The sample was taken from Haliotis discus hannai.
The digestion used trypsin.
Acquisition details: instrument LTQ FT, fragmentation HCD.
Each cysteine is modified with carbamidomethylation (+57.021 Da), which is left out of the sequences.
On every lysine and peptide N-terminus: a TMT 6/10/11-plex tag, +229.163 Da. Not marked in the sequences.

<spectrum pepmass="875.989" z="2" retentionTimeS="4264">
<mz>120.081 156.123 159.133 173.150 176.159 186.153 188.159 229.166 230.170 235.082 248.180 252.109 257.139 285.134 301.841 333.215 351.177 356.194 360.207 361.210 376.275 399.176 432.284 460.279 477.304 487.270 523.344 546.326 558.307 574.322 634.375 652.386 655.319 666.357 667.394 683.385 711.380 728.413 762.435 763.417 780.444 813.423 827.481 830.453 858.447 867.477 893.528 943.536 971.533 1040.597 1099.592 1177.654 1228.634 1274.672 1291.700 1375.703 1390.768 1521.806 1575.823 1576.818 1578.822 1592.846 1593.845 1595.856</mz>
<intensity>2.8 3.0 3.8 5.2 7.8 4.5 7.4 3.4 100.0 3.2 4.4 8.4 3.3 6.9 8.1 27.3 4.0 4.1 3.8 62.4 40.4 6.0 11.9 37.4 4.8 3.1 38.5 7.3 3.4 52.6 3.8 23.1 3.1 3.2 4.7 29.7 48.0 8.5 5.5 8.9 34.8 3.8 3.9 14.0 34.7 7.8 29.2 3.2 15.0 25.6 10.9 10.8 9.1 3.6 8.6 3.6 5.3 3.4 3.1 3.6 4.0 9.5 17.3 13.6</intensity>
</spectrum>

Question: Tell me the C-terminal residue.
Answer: K, lysine.

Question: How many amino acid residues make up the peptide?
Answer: 10 residues long.

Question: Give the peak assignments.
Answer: imm F at 120.081 | intact tag at 230.170 | int. NH at 252.109 | int. HF-CO at 257.139 | int. HF at 285.134 | a1 at 333.215 | int. VNH at 351.177 | b1 at 361.210 | y1 at 376.275 | int. NHF at 399.176 | a2 at 432.284 | b2 at 460.279 | y2 at 523.344 | a3 at 546.326 | b3 at 574.322 | y3-H2O at 634.375 | y3 at 652.386 | a4 at 683.385 | b4 at 711.380 | y4-H2O at 762.435 | y4-NH3 at 763.417 | y4 at 780.444 | a5 at 830.453 | b5 at 858.447 | p-NH3++ at 867.477 | y5 at 893.528 | a6 at 943.536 | b6 at 971.533 | y6 at 1040.597 | b7 at 1099.592 | y7 at 1177.654 | b8 at 1228.634 | y8-NH3 at 1274.672 | y8 at 1291.700 | b9 at 1375.703 | y9 at 1390.768

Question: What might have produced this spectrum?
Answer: MVNHFIQEFK, probability 0.99

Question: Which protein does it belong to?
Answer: Heat shock protein 70 (Q2MJK5), residues 236 to 245.

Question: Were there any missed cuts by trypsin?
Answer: None.

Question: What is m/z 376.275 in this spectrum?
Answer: The ion y1 gives the peak at m/z 376.275; it corresponds to the last residue (K), charge 1+.

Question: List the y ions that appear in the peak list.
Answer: y1, y2, y3, y4, y5, y6, y7, y8 and y9.